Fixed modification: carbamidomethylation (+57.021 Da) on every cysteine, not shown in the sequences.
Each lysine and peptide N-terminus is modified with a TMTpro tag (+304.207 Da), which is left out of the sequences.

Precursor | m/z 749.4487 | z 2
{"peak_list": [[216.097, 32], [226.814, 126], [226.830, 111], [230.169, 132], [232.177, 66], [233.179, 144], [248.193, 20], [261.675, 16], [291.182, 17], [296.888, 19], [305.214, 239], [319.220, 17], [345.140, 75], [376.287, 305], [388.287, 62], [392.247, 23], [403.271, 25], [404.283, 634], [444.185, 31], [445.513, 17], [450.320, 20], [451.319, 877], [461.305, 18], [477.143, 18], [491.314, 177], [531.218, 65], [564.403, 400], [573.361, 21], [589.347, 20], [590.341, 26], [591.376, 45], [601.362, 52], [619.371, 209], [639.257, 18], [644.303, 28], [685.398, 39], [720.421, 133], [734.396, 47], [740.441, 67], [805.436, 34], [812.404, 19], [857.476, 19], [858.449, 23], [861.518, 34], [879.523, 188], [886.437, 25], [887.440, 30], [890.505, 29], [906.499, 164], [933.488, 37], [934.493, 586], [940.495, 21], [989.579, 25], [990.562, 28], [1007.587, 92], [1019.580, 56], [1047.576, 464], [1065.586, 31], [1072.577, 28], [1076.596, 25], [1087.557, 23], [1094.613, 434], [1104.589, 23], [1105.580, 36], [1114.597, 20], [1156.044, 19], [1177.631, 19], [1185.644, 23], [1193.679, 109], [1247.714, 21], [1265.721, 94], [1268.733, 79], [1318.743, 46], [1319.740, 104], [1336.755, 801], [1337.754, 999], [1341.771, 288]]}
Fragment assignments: y1 +K 451.319, y2 +I 564.403, y4 +EW 879.523, y5 +Q 1007.587, y6 +S 1094.613, b1 +V 404.283, b2 +S 491.314, b3 +Q 619.371, b5 +EW 934.493, b6 +I 1047.576, y4-H2O 861.518, y5-H2O 989.579, y5-NH3 990.562, y6-H2O 1076.596, b3-H2O 601.362, a1 376.287, a3 591.376, a5 906.499, a6 1019.580, parent-H2O(2+) 740.441, internal SQ 216.097, internal SQE 345.140, internal QEW 444.185, internal SQEW 531.218, cleaved tag 305.214
Rank 1: VSQEWIK [highly likely]
Molecular formula: C57[13C]14H114N12[15N]4O18
Precursor error: -1.3 ppm
Share of listed intensity explained: 56%
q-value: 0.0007
Protein match: PLD phosphodiesterase domain-containing protein (Bd1257, Q6MNJ6)
Position in protein: 259-265
Organism: Bdellovibrio bacteriovorus
Neutral mass: 1496.883 Da
Looks chimeric with: SPTGSWVGVNTATPNTVVR [z=3] - b3 590.341, y6 685.398, b5 734.396, y8 857.476, y10 1072.577

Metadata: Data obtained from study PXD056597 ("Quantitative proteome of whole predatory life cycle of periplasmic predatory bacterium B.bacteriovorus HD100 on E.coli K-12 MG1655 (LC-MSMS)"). The sample under study is from Bdellovibrio bacteriovorus HD100. Sample conditions: strain: HD100 and K-12 MG1655; material: cell pellet; genotype: wild type; medium: Ca/HEPES buffer. Peptides were generated by digestion with trypsin. Analysis was carried out on Orbitrap Fusion Lumos.